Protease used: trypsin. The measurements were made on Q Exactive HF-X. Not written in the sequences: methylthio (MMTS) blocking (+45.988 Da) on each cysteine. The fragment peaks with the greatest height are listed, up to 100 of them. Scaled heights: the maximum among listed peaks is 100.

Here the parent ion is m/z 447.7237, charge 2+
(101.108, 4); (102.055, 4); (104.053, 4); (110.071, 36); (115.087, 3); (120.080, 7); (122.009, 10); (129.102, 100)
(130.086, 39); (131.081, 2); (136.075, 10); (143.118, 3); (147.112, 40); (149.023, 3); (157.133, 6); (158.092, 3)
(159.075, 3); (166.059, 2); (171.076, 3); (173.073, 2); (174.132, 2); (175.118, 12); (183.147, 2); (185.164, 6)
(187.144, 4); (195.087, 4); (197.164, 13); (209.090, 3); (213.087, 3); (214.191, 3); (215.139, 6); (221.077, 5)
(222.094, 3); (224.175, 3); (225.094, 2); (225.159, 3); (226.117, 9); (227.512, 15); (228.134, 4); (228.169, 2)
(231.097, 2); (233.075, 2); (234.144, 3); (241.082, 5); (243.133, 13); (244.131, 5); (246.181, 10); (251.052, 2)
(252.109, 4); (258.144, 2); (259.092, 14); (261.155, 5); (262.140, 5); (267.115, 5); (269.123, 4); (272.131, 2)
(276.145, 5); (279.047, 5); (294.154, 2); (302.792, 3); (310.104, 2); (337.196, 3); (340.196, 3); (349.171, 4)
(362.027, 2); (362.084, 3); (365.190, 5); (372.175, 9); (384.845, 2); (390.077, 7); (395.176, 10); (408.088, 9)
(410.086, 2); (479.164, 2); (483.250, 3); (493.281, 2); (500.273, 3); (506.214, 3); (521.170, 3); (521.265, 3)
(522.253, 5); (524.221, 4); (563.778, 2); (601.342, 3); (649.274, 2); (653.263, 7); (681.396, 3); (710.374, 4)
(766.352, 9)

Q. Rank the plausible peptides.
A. KIEECVK
Confidence in the match: 99%
Lower-ranked matches: n/a

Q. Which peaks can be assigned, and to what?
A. a1 101.11; immonium E 102.06; y1-H2O 129.10; y1-NH3 130.09; y1 147.11; a2 214.19; b2-H2O 224.18; b2-NH3 225.16; y2-H2O 228.17; y2 246.18; int IEE 372.18; int EEC-H2O 390.08; y3 395.18; int EEC 408.09; b4-NH3 483.25; b4 500.27; y4-H2O 506.21; int IEEC 521.17; y4 524.22; b5 649.27; y5 653.26; y6 766.35

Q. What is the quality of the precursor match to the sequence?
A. Calc. m/z 447.7248, error -2.5 ppm.